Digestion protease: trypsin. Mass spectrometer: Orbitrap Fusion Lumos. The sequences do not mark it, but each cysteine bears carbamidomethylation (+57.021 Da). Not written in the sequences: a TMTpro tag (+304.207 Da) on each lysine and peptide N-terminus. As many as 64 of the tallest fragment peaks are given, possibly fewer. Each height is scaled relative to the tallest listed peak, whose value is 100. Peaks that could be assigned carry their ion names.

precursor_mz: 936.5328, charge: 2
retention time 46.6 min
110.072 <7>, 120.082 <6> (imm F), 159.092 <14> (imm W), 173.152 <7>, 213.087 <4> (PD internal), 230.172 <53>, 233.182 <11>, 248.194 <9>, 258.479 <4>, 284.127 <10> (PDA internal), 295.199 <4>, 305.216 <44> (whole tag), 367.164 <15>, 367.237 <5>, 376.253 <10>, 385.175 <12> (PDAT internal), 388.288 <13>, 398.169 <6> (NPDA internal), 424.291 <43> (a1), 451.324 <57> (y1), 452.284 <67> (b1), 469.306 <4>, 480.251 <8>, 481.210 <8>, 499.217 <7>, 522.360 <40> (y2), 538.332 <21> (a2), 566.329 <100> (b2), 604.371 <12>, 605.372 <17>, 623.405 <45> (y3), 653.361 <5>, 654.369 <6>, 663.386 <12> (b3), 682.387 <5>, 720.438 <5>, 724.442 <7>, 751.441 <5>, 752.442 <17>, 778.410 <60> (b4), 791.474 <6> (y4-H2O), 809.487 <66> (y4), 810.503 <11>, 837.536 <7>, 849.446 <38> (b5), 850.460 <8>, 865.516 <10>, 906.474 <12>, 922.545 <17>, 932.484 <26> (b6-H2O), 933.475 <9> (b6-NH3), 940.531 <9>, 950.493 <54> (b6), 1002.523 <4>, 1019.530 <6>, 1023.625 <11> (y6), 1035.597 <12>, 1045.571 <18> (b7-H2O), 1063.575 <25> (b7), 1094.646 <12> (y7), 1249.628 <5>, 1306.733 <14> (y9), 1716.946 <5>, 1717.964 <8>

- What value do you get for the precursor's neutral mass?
  Applying (m/z − 1.00728) × 2 yields 1871.051 Da.

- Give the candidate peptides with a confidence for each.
  FNPDATIWTAK
ID confidence: 99%
Next best: none in contention

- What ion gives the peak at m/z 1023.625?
  Ion: y6. m/z: 1023.625. Corresponds to the last 6 residues (TIWTAK), charge 1+.